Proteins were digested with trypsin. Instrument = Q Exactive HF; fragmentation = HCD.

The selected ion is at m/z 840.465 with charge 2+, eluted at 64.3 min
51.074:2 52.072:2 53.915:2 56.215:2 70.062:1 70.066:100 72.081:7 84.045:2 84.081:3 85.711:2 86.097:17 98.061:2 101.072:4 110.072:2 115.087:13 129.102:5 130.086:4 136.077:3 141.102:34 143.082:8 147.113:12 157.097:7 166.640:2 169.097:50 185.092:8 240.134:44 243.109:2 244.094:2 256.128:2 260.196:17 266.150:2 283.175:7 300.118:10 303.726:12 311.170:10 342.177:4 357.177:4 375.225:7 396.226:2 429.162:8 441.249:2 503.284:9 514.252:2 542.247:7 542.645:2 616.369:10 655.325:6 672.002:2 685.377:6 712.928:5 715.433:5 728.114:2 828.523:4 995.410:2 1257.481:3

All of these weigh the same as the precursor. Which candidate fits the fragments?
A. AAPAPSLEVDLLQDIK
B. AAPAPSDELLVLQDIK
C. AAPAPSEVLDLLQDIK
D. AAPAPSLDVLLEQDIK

Option: B; peptide: AAPAPSDELLVLQDIK. Matched b and y ions: 9 for A, 11 for B, 9 for C and 8 for D.

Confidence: 99%
Identified fragments: 147.113 = y1 +K, 260.196 = y2 +I, 375.225 = y3 +D, 503.284 = y4 +Q, 616.369 = y5 +L, 715.433 = y6 +V, 828.523 = y7 +L, 685.377 = y12^2, 143.082 = b2 +AA, 240.134 = b3 +P, 311.170 = b4 +A, 129.102 = y1-18, 130.086 = y1-17, 115.087 = a2, 283.175 = a4, 141.102 = internal AP-28, 157.097 = internal PS-28, 169.097 = internal AP, 185.092 = internal PS, 244.094 = internal QD, 256.128 = internal APS, 266.150 = internal PAP, 300.118 = internal PSD, 357.177 = internal LQD, 429.162 = internal PSDE, 542.247 = internal PSDEL, 655.325 = internal PSDELL, 70.066 = imm. P, 72.081 = imm. V, 84.045 = imm. E-18, 84.081 = imm. K-17, 86.097 = imm. L/I, 101.072 = imm. Q